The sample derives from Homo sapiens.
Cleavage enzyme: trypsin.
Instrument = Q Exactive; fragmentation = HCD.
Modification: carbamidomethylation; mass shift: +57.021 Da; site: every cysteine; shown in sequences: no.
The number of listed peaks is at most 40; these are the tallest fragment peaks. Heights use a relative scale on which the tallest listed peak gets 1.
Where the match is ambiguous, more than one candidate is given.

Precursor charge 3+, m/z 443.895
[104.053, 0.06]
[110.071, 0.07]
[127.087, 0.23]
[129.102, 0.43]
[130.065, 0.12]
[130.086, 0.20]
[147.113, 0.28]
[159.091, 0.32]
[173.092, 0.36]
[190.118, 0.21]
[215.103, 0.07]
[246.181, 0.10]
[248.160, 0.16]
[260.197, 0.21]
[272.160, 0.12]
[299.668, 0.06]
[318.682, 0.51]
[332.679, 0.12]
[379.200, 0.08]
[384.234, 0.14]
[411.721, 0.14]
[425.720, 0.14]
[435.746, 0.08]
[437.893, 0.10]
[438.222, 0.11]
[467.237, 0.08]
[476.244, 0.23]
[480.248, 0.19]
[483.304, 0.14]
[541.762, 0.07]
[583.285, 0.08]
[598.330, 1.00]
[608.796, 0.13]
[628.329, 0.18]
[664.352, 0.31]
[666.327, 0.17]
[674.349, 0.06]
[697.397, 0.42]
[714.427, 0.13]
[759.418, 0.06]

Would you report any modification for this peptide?
None.

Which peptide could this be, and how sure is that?
LERQHWTMTK (prob. 99%)

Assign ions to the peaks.
104.053,imm(M)
110.071,imm(H)
129.102,y1-H2O
130.086,y1-NH3
147.113,y1
159.091,imm(W)
248.160,y2
332.679,b5++
379.200,y3
425.720,b6++
437.893,parent-H2O+++
438.222,parent-NH3+++
467.237,b7-H2O++
476.244,b7++
480.248,y4
541.762,b8++
583.285,b9-H2O++
608.796,y9++
664.352,b5
666.327,y5

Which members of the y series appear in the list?
y1, y2, y3, y4, y5 and y9.